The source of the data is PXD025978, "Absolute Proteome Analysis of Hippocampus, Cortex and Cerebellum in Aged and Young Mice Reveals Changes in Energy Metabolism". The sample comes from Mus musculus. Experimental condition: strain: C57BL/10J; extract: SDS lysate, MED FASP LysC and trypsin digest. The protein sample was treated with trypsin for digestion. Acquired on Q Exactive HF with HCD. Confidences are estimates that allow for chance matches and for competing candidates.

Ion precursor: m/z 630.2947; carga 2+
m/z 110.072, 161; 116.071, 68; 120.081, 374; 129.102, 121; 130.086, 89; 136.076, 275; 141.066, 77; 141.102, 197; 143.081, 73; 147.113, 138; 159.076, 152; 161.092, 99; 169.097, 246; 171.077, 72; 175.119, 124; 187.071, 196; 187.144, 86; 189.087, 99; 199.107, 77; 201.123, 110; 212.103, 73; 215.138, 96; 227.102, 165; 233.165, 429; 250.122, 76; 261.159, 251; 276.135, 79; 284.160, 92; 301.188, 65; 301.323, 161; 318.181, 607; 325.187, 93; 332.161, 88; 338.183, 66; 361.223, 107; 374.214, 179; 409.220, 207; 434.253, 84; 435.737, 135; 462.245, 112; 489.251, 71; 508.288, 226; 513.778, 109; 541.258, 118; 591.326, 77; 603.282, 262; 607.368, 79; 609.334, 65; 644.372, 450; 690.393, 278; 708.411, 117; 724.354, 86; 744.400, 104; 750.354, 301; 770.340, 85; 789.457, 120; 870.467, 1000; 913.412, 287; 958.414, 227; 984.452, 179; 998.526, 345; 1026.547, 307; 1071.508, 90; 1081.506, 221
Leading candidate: STLSTYLEDCK
How sure: 0.90
Modified residues: none | Monoisotopic mass: 1258.5751 Da | Precursor error: -0.2 ppm | Protein: COMM domain-containing protein 3 (Commd3, Q63829) | Position in protein: 81-91 | Measured neutral mass: 1258.575 Da | Order taken from the database: S1-T2, S4-T5, Y6-D9
Ions assigned: 136.076 = Y immonium; 958.414 = y8; 147.113 = y1; 129.102 = y1-H2O; 189.087 = b2; 161.092 = a2; 284.160 = b3-H2O; 1071.508 = y9; 130.086 = y1-NH3; 770.340 = y6; 250.122 = y2; 171.077 = b2-H2O
Probable second peptide in the scan: LFGAPEPSTIAR, 2+, precursor 629.84. Ions: 175.119 = y1; 261.159 = b2; 318.181 = b3; 644.372 = y6; 870.467 = y8; 998.526 = y10